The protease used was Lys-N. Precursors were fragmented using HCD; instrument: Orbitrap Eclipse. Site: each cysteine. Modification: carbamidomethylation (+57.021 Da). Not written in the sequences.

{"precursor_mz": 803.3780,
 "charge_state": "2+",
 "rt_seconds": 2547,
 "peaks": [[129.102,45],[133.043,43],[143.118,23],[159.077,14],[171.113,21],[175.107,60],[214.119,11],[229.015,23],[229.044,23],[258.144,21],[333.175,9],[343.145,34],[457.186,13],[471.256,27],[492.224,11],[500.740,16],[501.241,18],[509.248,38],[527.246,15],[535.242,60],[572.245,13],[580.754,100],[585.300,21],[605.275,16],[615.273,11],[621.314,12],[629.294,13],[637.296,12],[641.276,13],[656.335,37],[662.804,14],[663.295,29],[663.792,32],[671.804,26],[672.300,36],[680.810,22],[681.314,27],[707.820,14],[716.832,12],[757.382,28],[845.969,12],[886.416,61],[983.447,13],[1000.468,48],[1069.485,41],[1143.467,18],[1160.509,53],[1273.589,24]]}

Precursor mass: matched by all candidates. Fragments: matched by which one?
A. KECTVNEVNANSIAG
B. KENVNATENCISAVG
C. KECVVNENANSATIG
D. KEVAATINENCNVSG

Option B: KENVNATENCISAVG. In terms of matched b and y ions, the counts are 1 for A, 15 for B, 1 for C and 1 for D.

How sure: 0.99
Assignments: 133.043 [C(cam) immonium], 143.118 [internal AV-CO], 159.077 [internal SA], 171.113 [internal AV], 175.107 [y(2)], 214.119 [internal NV], 258.144 [b(2)], 333.175 [y(4)], 471.256 [b(4)], 492.224 [b(9)-NH3++], 500.740 [b(9)++], 501.241 [b(9)++ isotope], 572.245 [b(10)-NH3++], 580.754 [b(10)++], 585.300 [b(5)], 637.296 [b(11)++], 656.335 [b(6)], 671.804 [b(12)-H2O++], 672.300 [b(12)-NH3++], 680.810 [b(12)++], 681.314 [b(12)++ isotope], 707.820 [b(13)-NH3++], 757.382 [b(7)], 886.416 [b(8)], 983.447 [b(9)-NH3], 1000.468 [b(9)], 1143.467 [b(10)-NH3], 1160.509 [b(10)], 1273.589 [b(11)]